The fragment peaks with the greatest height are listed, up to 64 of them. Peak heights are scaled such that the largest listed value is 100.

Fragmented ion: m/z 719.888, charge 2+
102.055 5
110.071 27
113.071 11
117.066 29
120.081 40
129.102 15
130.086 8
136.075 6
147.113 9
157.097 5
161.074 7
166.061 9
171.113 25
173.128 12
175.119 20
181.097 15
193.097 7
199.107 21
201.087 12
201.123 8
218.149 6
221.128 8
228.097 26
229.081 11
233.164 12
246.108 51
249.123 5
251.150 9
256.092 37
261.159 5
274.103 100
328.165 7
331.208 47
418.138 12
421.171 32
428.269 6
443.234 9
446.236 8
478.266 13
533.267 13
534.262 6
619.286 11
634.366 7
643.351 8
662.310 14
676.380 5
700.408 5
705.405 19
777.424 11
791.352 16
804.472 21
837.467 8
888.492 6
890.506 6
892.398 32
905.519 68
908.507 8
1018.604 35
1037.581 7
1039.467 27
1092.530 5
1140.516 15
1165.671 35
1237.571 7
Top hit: [Carbamidomethyl]-SEFITVARPYAK (prob. 70%)
Neutral mass: 1437.761 Da
Ion assignments: 102.055 (immonium E), 117.066 (a1), 120.081 (immonium F), 129.102 (y1-H2O), 130.086 (y1-NH3), 136.075 (immonium Y), 147.113 (y1), 171.113 (VA internal), 201.123 (y2-NH3), 218.149 (y2), 233.164 (FI-CO internal), 246.108 (a2), 256.092 (b2-H2O), 261.159 (FI internal), 274.103 (b2), 421.171 (b3), 478.266 (y4), 634.366 (y5), 705.405 (y6), 804.472 (y7), 888.492 (y8-NH3), 905.519 (y8), 1018.604 (y9), 1165.671 (y10)

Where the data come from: The sample originates from Escherichia coli. Proteolytic enzyme: trypsin. Acquisition: HCD on Q Exactive.